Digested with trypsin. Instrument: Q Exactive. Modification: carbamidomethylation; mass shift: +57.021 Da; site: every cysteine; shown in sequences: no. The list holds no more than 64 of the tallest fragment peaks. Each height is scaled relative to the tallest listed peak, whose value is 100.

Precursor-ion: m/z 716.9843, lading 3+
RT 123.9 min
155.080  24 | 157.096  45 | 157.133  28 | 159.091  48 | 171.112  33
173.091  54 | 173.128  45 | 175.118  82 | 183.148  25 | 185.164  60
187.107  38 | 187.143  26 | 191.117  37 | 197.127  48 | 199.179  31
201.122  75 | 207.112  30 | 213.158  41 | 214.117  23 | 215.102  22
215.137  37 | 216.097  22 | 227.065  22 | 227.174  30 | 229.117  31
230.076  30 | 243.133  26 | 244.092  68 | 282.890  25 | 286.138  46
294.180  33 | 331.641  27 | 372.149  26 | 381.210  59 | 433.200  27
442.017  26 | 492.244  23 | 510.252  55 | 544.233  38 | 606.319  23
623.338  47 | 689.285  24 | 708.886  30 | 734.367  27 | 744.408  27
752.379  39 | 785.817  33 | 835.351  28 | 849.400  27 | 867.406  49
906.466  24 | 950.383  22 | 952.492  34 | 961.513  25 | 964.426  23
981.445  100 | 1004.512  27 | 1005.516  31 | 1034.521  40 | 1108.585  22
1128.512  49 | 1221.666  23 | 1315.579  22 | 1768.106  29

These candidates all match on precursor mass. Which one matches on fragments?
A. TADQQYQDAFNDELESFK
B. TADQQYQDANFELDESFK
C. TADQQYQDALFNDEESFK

Selected: A, TADQQYQDAFNDELESFK. Matching b and y ions: 12 for A, 9 for B and 8 for C.

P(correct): 0.99
Ions assigned: 155.08 [b2-H2O+] | 173.09 [b2+] | 294.18 [y2+] | 372.15 [DQQ internal] | 381.21 [y3+] | 492.24 [y4-H2O+] | 510.25 [y4+] | 544.23 [b5+] | 623.34 [y5+] | 689.29 [b6-H2O+] | 734.37 [y6-H2O+] | 752.38 [y6+] | 835.35 [b7+] | 849.40 [y7-H2O+] | 867.41 [y7+] | 950.38 [b8+] | 964.43 [y8-NH3+] | 981.45 [y8+] | 1128.51 [y9+]